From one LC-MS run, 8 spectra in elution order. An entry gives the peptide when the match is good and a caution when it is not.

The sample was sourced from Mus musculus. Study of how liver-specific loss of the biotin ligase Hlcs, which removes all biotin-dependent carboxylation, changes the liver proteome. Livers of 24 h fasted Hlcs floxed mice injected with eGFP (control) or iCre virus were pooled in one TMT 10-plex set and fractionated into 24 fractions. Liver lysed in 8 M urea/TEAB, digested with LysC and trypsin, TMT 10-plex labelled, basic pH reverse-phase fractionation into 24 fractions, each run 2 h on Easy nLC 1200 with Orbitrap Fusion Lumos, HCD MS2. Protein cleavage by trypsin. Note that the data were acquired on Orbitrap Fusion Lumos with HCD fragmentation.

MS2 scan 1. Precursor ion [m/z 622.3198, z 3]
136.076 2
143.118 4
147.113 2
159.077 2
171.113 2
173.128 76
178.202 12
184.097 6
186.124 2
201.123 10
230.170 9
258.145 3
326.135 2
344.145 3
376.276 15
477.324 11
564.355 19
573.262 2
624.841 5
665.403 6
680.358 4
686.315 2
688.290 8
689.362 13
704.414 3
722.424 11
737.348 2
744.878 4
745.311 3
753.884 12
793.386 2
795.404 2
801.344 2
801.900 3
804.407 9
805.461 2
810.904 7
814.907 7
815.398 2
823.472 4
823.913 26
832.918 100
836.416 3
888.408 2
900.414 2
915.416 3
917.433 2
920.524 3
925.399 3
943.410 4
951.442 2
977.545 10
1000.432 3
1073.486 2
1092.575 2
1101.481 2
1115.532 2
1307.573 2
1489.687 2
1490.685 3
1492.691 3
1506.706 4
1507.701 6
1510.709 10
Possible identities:
1) (+229.16)-M(+15.99)EP(+15.99)GPDGPAAPGPAAIR (prob. 0.35)
Observed mass: 1863.938 Da
Peak labels: whole tag 230.17; y15^2 680.36; y16^2 744.88; y9 823.47; b6 888.41; y10 920.52; y11 977.55; y12 1092.58; b14 1506.71; b14 isotope 1507.70

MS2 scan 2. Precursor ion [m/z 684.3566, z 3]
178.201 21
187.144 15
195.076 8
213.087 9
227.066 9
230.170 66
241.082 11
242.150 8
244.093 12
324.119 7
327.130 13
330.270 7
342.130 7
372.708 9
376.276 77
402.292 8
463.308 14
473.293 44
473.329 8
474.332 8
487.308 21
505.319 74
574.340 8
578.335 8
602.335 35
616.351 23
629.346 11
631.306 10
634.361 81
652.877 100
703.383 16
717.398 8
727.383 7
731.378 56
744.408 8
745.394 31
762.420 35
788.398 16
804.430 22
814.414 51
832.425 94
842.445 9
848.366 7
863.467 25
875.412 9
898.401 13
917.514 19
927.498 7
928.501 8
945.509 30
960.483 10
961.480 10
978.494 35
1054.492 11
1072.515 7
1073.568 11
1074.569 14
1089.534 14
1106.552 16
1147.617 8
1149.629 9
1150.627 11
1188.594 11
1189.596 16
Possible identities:
1) DK(+229.16)EETIQDTQEEK(+229.16) (prob. 0.99)
Observed mass: 2050.048 Da
Peak labels: whole tag 230.17; int(IQ) 242.15; int(QD) 244.09; y4-18^2 372.71; y1 376.28; b2 473.29; y2-18 487.31; y2 505.32; a3 574.34; b3 602.34; y3-18 616.35; y3 634.36; a4 703.38; int(K(+229.16)EET) 717.40; b4 731.38; y4-18 744.41; y4-17 745.39; y4 762.42; a5 804.43; b5-18 814.41; b5 832.43; y5 863.47; a6 917.51; b6-18 927.50; b6-18 isotope 928.50; b6 945.51; y6-18 960.48; y6-18 isotope 961.48; y6 978.49; b7 1073.57; b7 isotope 1074.57; y7-17 1089.53; y7 1106.55; b8 1188.59; b8 isotope 1189.60

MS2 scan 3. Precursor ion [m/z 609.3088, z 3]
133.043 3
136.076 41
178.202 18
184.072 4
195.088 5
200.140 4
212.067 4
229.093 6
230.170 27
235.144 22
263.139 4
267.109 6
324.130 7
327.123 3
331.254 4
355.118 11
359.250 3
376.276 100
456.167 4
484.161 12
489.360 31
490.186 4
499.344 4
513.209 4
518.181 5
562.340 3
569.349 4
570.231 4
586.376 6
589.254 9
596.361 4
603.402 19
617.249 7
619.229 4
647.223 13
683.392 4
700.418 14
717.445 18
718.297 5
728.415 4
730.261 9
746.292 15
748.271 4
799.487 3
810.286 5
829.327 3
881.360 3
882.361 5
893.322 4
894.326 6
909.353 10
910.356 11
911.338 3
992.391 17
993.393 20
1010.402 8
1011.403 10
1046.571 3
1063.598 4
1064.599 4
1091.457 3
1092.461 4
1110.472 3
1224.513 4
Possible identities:
1) VYC(+57.02)GHEYTVNNLK(+229.16) (prob. 0.99)
Observed mass: 1824.905 Da
Peak labels: imm C(cam) 133.04; imm Y 136.08; int(GH) 195.09; int(NN) 229.09; whole tag 230.17; a2 235.14; b2 263.14; int(HE) 267.11; int(GHE) 324.13; int(C(+57.02)GH) 355.12; y1-17 359.25; y1 376.28; int(C(+57.02)GHE) 484.16; y2 489.36; int(YC(+57.02)GH) 518.18; y3-17 586.38; a5 589.25; y3 603.40; b5 617.25; y4-17 700.42; y4 717.45; a6 718.30; b6 746.29; y5-17 799.49; a7 881.36; b7 909.35; b7 isotope 910.36; b8-18 992.39; b8-18 isotope 993.39; b8 1010.40; b8 isotope 1011.40; y7-17 1063.60; y7-17 isotope 1064.60; b9-18 1091.46; b9-18 isotope 1092.46

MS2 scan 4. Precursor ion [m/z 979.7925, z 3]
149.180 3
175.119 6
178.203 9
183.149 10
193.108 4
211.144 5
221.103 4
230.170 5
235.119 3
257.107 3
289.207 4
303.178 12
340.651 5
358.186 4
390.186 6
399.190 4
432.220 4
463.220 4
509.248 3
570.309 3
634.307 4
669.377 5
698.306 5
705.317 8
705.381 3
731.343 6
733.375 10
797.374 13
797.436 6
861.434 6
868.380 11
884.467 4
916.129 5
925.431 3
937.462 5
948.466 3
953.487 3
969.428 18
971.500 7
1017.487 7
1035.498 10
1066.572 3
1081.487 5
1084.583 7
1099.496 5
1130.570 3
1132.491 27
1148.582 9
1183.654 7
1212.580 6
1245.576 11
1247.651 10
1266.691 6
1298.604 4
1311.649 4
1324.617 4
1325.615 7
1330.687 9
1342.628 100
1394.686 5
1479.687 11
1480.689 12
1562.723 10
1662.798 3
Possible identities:
1) (+229.16)-SM(+31.99)MSVQSSLVM(+15.99)HPIYTYGSEEQR (prob. 0.50)
2) (+229.16)-SMM(+31.99)SVQSSLVM(+15.99)HPIYTYGSEEQR (prob. 0.40)
Observed mass: 2936.356 Da
Peak labels for the first candidate: y1 175.12; int(PI-28) 183.15; int(PI) 211.14; whole tag 230.17; int(HP) 235.12; a1 289.21; y2 303.18; y3 432.22; b4 698.31; y6 705.32; y12-18^2 731.34; b5 797.37; y7 868.38; b6 925.43; y8 969.43; b16^2 1035.50; b8-18 1081.49; b8 1099.50; y9 1132.49; b9 1212.58; y10 1245.58; b10 1311.65; y11-18 1324.62; y11-18 isotope 1325.62; y11 1342.63; b11-64 1394.69; y12 1479.69; y12 isotope 1480.69; y13-64 1562.72

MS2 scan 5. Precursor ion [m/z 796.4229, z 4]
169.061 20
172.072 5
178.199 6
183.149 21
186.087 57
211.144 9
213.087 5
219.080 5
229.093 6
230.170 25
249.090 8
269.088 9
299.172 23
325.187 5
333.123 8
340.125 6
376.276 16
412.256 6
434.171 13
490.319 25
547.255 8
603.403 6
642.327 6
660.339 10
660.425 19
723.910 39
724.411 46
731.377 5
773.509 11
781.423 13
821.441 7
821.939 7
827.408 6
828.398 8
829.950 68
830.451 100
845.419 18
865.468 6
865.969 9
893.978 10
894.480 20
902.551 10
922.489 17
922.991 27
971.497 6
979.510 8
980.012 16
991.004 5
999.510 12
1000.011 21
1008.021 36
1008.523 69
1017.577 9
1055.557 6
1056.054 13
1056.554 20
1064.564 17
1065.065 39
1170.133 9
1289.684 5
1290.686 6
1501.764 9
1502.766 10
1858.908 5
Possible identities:
1) GQILTM(+15.99)ANPIIGNGGAPDTTARDELGLNK(+229.16) (prob. 0.99)
Observed mass: 3181.662 Da
Peak labels: b2-17 169.06; int(GN) 172.07; int(PI-28) 183.15; b2 186.09; int(PI) 211.14; int(PD) 213.09; int(M(+15.99)A) 219.08; int(GNG) 229.09; whole tag 230.17; int(TM(+15.99)) 249.09; b3 299.17; int(NPI) 325.19; int(M(+15.99)AN) 333.12; y1 376.28; b4 412.26; int(TM(+15.99)AN) 434.17; y2 490.32; y3 603.40; b6-18 642.33; b6 660.34; y4 660.43; y11^2 723.91; y11^2 isotope 724.41; b7 731.38; y5 773.51; y12^2 781.42; y13-17^2 821.44; y13-17^2 isotope 821.94; b8-18 827.41; b8-17 828.40; y13^2 829.95; y13^2 isotope 830.45; b8 845.42; y14^2 865.47; y14^2 isotope 865.97; y15^2 893.98; y15^2 isotope 894.48; y6 902.55; y16^2 922.49; y16^2 isotope 922.99; y17^2 979.51; y17^2 isotope 980.01; y18-17^2 999.51; y18-17^2 isotope 1000.01; y18^2 1008.02; y18^2 isotope 1008.52; y7 1017.58; b10 1055.56; y19-17^2 1056.05; y19-17^2 isotope 1056.55; y19^2 1064.56; y19^2 isotope 1065.07

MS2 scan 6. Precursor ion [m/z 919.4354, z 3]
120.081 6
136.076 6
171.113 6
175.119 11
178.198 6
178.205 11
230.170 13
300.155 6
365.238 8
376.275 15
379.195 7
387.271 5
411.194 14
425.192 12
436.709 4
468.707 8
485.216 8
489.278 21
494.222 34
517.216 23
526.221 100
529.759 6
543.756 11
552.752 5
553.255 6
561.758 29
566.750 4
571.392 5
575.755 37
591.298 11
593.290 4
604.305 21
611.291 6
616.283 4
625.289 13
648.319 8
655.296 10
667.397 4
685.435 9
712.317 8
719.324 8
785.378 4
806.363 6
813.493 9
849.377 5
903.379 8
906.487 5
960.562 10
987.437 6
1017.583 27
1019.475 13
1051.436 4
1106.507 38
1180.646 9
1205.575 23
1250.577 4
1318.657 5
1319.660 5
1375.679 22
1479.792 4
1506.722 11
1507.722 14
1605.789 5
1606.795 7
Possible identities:
1) (+229.16)-YM(+15.99)N(+0.98)GHSDVVMGLVSVNSDDLNSR picked at isotope +1 (prob. 0.90)
Observed mass: 2755.284 Da (M+1 peak)
Peak labels: imm Y 136.08; int(GL) 171.11; y1 175.12; whole tag 230.17; a1 365.24; b5^2 425.19; b6^2 468.71; y4 489.28; b7-18^2 517.22; b7^2 526.22; b8-18^2 566.75; b8^2 575.76; b3-64 591.30; y5 604.31; b9-18^2 616.28; b9^2 625.29; b4-64 648.32; b3 655.30; b4 712.32; y6 719.32; b5-64 785.38; y7 806.36; b5 849.38; y8-17 903.38; b7-64 987.44; y9 1019.48; b7 1051.44; y10 1106.51; y11 1205.58; y12 1318.66; y12 isotope 1319.66; y13 1375.68; y14 1506.72; y14 isotope 1507.72; y15 1605.79; y15 isotope 1606.80

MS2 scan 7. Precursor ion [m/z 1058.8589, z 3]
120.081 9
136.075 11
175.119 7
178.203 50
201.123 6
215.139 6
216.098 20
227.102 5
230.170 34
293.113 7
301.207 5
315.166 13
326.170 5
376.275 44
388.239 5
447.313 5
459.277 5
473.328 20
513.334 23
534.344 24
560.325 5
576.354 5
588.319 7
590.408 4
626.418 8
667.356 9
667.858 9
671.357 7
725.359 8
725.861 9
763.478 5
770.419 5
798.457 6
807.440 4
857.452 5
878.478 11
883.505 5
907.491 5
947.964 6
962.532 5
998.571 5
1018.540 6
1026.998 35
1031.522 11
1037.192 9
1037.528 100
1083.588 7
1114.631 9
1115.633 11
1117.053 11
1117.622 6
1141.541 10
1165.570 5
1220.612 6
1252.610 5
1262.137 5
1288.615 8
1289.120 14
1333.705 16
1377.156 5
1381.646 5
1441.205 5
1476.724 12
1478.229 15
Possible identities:
1) (+229.16)-GTAEM(+15.99)VLAELYVSDREGNDATGDGTK(+229.16) picked at isotope +1 (prob. 0.60)
2) (+229.16)-GTAEM(+15.99)VLAELYVSDREGN(+0.98)DATGDGTK(+229.16) (prob. 0.25)
Observed mass: 3173.555 Da (M+1 peak)
Peak labels for the first candidate: imm Y 136.08; whole tag 230.17; y1 376.28; b2 388.24; b3 459.28; y3 534.34; a4 560.33; b4 588.32; b5-64 671.36; y12^2 725.36; y12^2 isotope 725.86; b6-64 770.42; y6 807.44; y7 878.48; b7-64 883.51; b8 1018.54; precursor-64^3 1037.19; precursor-64^3 isotope 1037.53; b9-64 1083.59

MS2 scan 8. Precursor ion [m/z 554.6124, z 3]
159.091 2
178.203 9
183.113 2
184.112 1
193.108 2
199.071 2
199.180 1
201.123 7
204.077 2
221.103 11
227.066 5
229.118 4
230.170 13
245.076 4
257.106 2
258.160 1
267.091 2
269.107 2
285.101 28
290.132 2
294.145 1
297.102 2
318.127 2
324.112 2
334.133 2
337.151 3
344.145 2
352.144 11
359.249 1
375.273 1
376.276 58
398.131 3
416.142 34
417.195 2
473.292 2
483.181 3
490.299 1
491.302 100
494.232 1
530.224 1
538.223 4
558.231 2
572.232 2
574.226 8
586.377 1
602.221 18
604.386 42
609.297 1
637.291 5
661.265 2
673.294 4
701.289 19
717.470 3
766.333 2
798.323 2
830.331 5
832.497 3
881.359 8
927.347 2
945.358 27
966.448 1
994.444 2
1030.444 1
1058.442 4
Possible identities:
1) M(+15.99)HMWVEDLLDK(+229.16) (prob. 0.85)
2) MHM(+15.99)WVEDLLDK(+229.16) (prob. 0.10)
3) MH(+15.99)MWVEDLLDK(+229.16) (prob. 0.05)
Observed mass: 1660.815 Da
Peak labels for the first candidate: imm W 159.09; int(VE-28) 201.12; b2-64 221.10; int(ED-18) 227.07; int(VE) 229.12; whole tag 230.17; int(ED) 245.08; a2 257.11; b2-18 267.09; int(HM) 269.11; b2 285.10; int(MW-28) 290.13; int(MW) 318.13; int(VED) 344.15; b3-64 352.14; y1-17 359.25; y1 376.28; b3-18 398.13; b3 416.14; int(MWV) 417.20; y2-18 473.29; y2 491.30; int(WVED) 530.22; b4-64 538.22; a4 574.23; y3-18 586.38; b4 602.22; y3 604.39; b5-64 637.29; a5 673.29; b5 701.29; y4 717.47; b6-64 766.33; b6 830.33; y5 832.50; b7-64 881.36; b7-18 927.35; b7 945.36; b8-64 994.44; a8 1030.44; b8 1058.44